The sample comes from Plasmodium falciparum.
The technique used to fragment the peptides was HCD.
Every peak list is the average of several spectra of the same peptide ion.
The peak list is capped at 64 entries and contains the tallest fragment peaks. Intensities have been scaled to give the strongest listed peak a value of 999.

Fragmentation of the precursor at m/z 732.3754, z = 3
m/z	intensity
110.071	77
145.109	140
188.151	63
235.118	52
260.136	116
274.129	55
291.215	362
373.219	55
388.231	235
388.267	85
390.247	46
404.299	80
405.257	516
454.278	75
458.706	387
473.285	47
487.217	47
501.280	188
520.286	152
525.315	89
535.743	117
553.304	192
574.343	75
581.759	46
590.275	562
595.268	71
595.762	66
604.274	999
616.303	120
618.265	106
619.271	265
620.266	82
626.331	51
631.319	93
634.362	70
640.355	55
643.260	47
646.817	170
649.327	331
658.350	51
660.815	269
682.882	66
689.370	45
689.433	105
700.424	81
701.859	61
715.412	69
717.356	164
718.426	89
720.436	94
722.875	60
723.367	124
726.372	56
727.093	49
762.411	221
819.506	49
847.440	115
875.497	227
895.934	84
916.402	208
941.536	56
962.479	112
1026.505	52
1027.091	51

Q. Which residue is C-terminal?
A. Lysine, written K.

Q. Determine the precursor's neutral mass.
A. A neutral mass of 2194.104 Da follows from (m/z − 1.00728) × 3.

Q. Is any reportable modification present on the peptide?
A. Yes; an iTRAQ 4-plex tag on the N-terminus, carbamidomethylation on C2 and an iTRAQ 4-plex tag on K16.

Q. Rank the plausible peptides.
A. (itraq4)-EC(cam)NRPDGPHILIEDNK(itraq4)
Conf.: 99%

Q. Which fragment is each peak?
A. 110.07: immonium H, 145.11: tag ion, 235.12: PH internal, 291.22: y1+, 388.23: y2-NH3+, 405.26: y2+, 458.71: b6++, 487.22: b7++, 520.29: y3+, 535.74: b8++, 595.27: b9-H2O++, 595.76: b9-NH3++, 604.27: b9++, 631.32: y4-H2O+, 640.36: y10++, 649.33: y4+, 660.82: b10++, 717.36: b11++, 726.37: precursor-H2O+++, 762.41: y5+, 875.50: y6+, 895.93: b14++, 916.40: b6+

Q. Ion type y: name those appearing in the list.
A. y1, y2, y3, y4, y5, y6 and y10.

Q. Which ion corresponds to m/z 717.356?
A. The annotation at m/z 717.356 is b11++, which stands for the first 11 residues (ECNRPDGPHIL), charge 2+.

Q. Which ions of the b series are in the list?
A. b6, b7, b8, b9, b10, b11 and b14.